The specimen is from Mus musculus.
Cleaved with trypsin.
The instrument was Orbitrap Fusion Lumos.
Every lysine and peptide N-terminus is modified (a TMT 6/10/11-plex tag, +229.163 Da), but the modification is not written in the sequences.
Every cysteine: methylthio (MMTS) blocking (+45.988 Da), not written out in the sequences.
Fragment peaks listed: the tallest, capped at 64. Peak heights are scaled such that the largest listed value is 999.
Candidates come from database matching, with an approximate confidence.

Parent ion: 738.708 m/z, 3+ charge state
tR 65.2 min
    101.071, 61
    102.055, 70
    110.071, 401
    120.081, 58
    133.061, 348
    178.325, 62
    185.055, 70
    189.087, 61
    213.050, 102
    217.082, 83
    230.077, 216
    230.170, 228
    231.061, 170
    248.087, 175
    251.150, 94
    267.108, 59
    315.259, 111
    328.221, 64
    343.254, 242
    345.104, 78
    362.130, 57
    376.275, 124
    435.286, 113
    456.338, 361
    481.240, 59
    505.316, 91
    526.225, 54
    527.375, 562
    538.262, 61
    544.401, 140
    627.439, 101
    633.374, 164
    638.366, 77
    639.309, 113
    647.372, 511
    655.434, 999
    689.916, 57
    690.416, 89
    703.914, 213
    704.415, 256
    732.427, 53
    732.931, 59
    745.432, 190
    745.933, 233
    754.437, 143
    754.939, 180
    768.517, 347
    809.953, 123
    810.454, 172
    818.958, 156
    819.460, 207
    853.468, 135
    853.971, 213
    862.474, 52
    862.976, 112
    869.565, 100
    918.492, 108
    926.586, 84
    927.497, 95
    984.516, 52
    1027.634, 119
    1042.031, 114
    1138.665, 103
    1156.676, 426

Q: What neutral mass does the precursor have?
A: Taking the proton mass 1.00728 off the m/z and then multiplying by 3 gives 2213.102 Da.

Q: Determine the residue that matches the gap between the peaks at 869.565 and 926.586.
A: For a gap of 57.021, the match is glycine (G), with residue mass 57.021.

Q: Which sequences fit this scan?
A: ILAQITGTEHLTESENDN (prob. 99%)

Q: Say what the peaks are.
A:
655.434  b4
527.375  b3
647.372  b10²⁺
1156.676  b9
110.071  H immonium
456.338  b2
133.061  y1
768.517  b5
704.415  b11²⁺ 13C
343.254  b1
745.933  b12-H2O²⁺ 13C
230.170  whole tag
230.077  y2-H2O
853.971  b14-H2O²⁺ 13C
703.914  b11²⁺
819.460  b13²⁺ 13C
745.432  b12-H2O²⁺
754.939  b12²⁺ 13C
248.087  y2
810.454  b13-H2O²⁺ 13C
231.061  y2-NH3
818.958  b13²⁺
754.437  b12²⁺
853.468  b14-H2O²⁺
809.953  b13-H2O²⁺
1027.634  b8
315.259  a1
1138.665  b9-H2O
627.439  a4
869.565  b6
251.150  int(HL)
926.586  b7
217.082  int(ES)
345.104  y3-NH3
638.366  b10-H2O²⁺
102.055  E immonium
101.071  Q immonium
189.087  int(ES-CO)
267.108  int(EH)
481.240  int(TEHL)
362.130  y3
862.474  b14²⁺